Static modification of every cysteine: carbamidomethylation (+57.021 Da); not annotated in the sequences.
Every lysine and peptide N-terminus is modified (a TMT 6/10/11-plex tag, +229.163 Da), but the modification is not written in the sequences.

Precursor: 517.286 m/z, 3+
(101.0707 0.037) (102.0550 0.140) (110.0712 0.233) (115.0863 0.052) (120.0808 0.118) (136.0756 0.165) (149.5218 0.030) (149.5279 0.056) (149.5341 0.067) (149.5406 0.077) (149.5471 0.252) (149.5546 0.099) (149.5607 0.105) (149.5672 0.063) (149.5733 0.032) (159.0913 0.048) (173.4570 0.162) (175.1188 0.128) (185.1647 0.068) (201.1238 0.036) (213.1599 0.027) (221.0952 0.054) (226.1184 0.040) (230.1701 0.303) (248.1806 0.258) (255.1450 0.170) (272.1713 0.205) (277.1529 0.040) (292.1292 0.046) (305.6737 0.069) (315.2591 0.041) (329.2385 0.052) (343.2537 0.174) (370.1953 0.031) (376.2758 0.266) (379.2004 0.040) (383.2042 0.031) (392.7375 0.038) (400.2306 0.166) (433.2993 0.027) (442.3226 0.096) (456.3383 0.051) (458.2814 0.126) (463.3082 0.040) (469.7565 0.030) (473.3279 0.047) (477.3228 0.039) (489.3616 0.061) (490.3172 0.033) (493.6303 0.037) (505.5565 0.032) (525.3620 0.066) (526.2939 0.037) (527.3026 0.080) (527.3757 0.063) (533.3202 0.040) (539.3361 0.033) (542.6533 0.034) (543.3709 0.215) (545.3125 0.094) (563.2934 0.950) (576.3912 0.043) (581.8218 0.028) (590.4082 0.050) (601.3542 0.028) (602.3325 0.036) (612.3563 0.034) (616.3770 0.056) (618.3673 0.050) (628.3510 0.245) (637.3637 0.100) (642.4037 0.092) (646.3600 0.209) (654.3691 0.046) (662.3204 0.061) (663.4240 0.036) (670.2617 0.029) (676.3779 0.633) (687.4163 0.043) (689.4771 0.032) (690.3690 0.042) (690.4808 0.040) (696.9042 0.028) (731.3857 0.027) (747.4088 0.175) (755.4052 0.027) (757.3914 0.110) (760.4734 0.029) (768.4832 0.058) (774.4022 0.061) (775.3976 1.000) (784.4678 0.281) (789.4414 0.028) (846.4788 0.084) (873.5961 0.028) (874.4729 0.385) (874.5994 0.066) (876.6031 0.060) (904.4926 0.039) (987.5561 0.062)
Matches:
* IDSTEVIYQPR (99%)
Mods: only the fixed ones
Monoisotopic mass: 1548.8351 Da
Taxon: Homo sapiens
Precursor neutral mass: 1548.836 Da
Stretches of unproven order: none
Interpreted peaks:
101.0707,imm Q
102.0550,imm E
136.0756,imm Y
175.1188,y1
185.1647,internal-VI-CO
213.1599,internal-VI
226.1184,internal-QP
230.1701,tag ion
255.1450,y2-NH3
272.1713,y2
277.1529,internal-IY
292.1292,internal-YQ
315.2591,a1
343.2537,b1
383.2042,y3-NH3
400.2306,y3
458.2814,b2
527.3026,b3-H2O
545.3125,b3
563.2934,y4
618.3673,a4
628.3510,b4-H2O
646.3600,b4
676.3779,y5
747.4088,a5
757.3914,b5-H2O
775.3976,b5
846.4788,a6
874.4729,b6
904.4926,y7
987.5561,b7

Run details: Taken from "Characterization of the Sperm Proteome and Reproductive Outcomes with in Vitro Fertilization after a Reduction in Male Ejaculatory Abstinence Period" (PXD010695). The biological source of the sample is Homo sapiens. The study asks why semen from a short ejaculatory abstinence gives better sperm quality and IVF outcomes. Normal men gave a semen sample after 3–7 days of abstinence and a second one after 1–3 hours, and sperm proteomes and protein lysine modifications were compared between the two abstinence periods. The sample: material: sperm from semen; clinical group: normal. Enzyme used for proteolysis: trypsin. Instrument used: Orbitrap Fusion. Fragmentation used: HCD.